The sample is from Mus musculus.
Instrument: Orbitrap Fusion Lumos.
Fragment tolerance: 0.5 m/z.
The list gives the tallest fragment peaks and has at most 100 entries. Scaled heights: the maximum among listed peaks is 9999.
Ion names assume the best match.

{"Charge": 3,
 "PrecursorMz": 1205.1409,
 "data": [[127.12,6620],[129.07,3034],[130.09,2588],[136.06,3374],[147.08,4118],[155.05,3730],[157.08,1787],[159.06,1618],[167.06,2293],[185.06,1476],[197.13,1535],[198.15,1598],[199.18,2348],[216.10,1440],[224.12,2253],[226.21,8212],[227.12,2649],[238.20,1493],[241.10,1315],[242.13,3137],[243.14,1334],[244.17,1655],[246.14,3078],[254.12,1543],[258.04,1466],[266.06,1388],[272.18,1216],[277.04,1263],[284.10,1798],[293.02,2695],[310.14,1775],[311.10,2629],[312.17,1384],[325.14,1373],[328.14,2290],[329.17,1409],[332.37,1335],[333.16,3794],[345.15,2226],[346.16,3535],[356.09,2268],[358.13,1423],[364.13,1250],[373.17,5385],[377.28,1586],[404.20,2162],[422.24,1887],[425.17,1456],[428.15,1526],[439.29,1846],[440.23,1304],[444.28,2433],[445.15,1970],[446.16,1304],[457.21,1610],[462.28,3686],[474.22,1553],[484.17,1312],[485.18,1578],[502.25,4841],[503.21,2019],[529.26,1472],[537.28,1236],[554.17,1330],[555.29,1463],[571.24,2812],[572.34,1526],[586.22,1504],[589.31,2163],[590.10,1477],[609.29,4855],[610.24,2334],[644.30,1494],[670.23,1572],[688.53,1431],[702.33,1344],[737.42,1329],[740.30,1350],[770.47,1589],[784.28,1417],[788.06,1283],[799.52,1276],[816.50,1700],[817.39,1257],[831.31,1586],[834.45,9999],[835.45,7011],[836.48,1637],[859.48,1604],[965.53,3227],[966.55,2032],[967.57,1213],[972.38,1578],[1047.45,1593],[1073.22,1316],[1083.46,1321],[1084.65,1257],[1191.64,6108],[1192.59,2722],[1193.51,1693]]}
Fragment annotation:
147.08  y1
246.14  y2
333.16  y3
462.28  y4
609.29  y5
737.42  y6
834.45  y7
965.53  y8
1191.64  y10
770.47  y12(2+)
155.05  b2
242.13  b3
457.21  b5
586.22  b6
129.07  y1-18
444.28  y4-18
224.12  b3-18
311.10  b4-18
127.12  a2
610.24  y5 M+1
966.55  y8 M+1
1192.59  y10 M+1
Ranking:
* GPSSQEDESGGLEDSPDRGACS[+79.9663]T[+79.9663]PEMPQFESVK	70%
* GPSSQEDESGGLEDS[+79.9663]PDRGACST[+79.9663]PEMPQFESVK	10%
* GPSSQEDES[+79.9663]GGLEDSPDRGACST[+79.9663]PEMPQFESVK	5%
* GPSSQEDES[+79.9663]GGLEDS[+79.9663]PDRGACSTPEMPQFESVK	5%
Localization is not certain.
Source protein: Band 4.1-like protein 1 (Epb41l1, Q9Z2H5)
Organism: Mus musculus
Precursor neutral mass: 3612.401 Da